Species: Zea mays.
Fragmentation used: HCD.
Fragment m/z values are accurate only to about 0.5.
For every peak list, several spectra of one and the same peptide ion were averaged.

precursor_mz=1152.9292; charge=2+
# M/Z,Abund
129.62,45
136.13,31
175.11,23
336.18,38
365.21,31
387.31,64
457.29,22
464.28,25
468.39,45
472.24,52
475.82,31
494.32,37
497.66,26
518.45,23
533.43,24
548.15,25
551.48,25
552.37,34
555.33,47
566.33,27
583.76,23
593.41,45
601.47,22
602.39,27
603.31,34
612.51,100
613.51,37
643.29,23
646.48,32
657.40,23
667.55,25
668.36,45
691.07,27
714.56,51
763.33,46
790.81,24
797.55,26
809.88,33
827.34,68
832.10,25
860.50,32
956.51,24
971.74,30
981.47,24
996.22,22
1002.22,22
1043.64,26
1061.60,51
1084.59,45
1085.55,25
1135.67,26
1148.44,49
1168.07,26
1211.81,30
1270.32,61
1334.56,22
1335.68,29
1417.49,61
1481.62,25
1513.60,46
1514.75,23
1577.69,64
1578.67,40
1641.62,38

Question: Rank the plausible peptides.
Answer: YGDQSIC(cam)M(ox)GESSFC(cam)TDM(ox)ER
Chance of being right: 0.99

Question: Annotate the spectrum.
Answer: 175.11: y1+, 566.33: y4+, 827.34: y6+, 1061.60: y8+, 1148.44: y9+, 1334.56: y11+, 1481.62: y12+, 1641.62: y13+, 336.18: b3+, 464.28: b4+

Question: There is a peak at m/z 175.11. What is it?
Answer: m/z: 175.11 | Ion: y1+ | Description: the last residue (R), charge 1+